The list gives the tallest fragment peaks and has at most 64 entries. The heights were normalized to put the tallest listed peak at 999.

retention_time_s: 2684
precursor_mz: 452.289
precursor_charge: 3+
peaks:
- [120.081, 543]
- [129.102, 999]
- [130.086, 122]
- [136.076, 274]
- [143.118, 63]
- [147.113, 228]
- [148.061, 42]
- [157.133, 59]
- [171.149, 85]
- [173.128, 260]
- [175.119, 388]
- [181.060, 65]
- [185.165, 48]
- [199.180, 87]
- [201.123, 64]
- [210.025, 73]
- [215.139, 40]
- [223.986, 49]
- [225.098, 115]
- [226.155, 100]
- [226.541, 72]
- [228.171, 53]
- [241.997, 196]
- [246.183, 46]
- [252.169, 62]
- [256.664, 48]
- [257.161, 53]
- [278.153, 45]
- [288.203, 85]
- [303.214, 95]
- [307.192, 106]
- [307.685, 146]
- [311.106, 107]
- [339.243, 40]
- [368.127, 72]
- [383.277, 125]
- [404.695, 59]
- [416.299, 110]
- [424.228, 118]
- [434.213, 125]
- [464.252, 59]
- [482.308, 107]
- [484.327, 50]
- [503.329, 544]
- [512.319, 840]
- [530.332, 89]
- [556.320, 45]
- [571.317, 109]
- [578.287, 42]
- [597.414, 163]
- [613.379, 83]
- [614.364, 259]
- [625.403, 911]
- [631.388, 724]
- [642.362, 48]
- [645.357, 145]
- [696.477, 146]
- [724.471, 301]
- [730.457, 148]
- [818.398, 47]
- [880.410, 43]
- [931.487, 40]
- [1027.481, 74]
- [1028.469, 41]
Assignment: RIIELVQSLKR, 0.99
Mods: none; Monoisotopic mass: 1353.8456 Da; Bond coverage: 8 of 10; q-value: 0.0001; Protein's organism: Fervidobacterium pennivorans; Observed mass: 1353.845 Da; Order not fixed by the main ion series: R1-I3
Ion assignments:
173.128	internal SL-CO
175.119	y1
201.123	internal SL
252.169	y4++
256.664	b4++
303.214	y2
307.192	y5-H2O++
307.685	y5-NH3++
383.277	b3
416.299	y3
484.327	a4
503.329	y4
512.319	b4
613.379	y5-H2O
614.364	y5-NH3
625.403	b5
631.388	y5
696.477	a6
724.471	b6
730.457	y6

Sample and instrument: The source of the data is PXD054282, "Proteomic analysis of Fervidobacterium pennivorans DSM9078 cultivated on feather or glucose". Sample organism: Fervidobacterium pennivorans DSM 9078. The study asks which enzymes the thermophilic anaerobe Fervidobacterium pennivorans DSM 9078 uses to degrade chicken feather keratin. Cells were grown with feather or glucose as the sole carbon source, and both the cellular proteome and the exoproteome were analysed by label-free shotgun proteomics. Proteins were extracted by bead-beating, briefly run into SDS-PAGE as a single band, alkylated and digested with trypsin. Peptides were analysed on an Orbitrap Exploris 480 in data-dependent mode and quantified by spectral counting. Conditions of this sample: strain: DSM 9078; genome: CP003260. Proteolytic enzyme: trypsin. Which instrument? Orbitrap Exploris 480.